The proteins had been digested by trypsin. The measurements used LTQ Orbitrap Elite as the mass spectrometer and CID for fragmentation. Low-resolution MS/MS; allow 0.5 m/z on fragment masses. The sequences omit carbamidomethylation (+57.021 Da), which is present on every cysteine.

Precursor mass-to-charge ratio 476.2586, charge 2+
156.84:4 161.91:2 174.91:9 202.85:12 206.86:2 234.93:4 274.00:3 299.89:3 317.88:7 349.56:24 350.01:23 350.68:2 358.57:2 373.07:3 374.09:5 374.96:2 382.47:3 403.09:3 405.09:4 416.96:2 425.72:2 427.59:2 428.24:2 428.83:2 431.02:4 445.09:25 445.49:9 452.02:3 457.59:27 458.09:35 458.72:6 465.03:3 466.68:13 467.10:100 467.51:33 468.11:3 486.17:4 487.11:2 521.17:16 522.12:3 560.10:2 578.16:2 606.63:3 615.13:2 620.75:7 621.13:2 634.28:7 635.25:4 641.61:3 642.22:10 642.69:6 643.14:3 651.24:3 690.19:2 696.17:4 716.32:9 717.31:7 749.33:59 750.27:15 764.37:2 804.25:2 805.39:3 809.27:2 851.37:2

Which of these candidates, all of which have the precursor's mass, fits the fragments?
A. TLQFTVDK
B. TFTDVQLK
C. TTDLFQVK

Candidate C, TTDLFQVK.

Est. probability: 99%
Matched peaks: {"374.09": "y3", "521.17": "y4", "634.28": "y5", "749.33": "y6", "202.85": "b2", "431.02": "b4", "578.16": "b5", "805.39": "b7", "174.91": "a2", "467.10": "precursor-H2O²⁺", "522.12": "y4 isotope", "635.25": "y5 isotope", "750.27": "y6 isotope"}